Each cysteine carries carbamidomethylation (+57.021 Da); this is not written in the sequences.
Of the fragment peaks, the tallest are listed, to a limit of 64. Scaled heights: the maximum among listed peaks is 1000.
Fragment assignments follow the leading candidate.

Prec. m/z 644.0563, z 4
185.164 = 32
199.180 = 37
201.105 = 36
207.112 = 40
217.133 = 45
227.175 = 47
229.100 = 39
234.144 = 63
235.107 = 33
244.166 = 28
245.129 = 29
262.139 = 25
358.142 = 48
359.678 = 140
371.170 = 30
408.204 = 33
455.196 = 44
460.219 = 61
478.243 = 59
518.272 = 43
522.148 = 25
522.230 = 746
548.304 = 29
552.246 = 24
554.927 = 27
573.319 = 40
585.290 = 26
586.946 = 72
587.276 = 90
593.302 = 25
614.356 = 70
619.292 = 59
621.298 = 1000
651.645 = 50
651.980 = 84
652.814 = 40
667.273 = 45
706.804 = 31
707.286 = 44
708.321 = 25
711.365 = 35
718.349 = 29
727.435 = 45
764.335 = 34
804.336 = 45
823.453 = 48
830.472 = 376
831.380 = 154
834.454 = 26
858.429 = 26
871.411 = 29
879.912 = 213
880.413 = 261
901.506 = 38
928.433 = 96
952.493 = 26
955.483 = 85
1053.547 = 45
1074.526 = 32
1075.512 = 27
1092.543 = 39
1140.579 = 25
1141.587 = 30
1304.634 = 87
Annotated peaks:
234.144,y2 +SK
548.304,y5 +SNI
711.365,y6 +Y
858.429,y7 +F
955.483,y8 +P
478.243,y8++
1092.543,y9 +H
1304.634,y11 +PD
652.814,y11++
831.380,y14++ +PME
879.912,y15++ +P
586.946,y15+++
928.433,y16++ +P
619.292,y16+++
651.645,y17+++ +P
522.230,b4
621.298,b5 +V
718.349,b6 +P
359.678,b6++
408.204,b7++ +P
1074.526,y9-H2O
1075.512,y9-NH3
593.302,a5
201.105,int. PM-CO
217.133,int. PF-CO
229.100,int. PM
245.129,int. PF
358.142,int. PME
455.196,int. PPME
552.246,int. PPPME
667.273,int. PPMEPD
587.276,y15+++ iso1
651.980,y17+++ iso1
880.413,y15++ iso1
First choice: RSYDVPPPPMEPDHPFYSNISK
Certainty: 99%
Chemical formula: C117H169N29O35S
Monoisotopic mass: 2572.2057 Da
Matched intensity: 73%
Bond coverage: 12 of 21
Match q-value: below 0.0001
Observed mass: 2572.196 Da
Order taken from the database: R1-D4, P9-E11, P12-D13, S18-I20, S21-K22

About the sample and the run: The specimen is from Mus musculus. The sample: material: retina; genotype: wild type; health: healthy; time: postnatal day 38; setting: dark rearing to postnatal day 28, then cyclic light rearing for 9 days; sex: female. Digestion: trypsin. Which instrument and fragmentation? Q Exactive and HCD.